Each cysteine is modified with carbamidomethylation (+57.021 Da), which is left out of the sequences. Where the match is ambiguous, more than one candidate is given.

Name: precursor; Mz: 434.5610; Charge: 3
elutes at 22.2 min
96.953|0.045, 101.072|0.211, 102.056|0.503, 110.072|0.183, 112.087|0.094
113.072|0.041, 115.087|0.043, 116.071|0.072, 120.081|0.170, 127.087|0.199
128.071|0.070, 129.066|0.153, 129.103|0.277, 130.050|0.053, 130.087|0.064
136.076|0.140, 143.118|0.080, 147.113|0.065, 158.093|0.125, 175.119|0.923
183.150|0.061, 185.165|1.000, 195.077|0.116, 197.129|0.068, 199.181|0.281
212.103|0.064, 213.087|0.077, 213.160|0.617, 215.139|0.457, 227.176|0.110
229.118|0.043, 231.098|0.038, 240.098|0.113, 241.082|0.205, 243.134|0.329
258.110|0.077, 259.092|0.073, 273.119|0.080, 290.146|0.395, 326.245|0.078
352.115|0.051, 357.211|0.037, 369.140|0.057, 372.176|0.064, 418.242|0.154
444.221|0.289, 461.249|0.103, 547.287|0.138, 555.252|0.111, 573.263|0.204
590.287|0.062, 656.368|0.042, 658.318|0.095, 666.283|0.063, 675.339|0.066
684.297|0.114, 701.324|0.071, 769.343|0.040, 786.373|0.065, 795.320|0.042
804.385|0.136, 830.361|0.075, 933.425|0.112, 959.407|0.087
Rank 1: no reliable match
Measured neutral mass: 1300.661 Da

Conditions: Peptides were generated by digestion with trypsin. Fragmentation technique: HCD.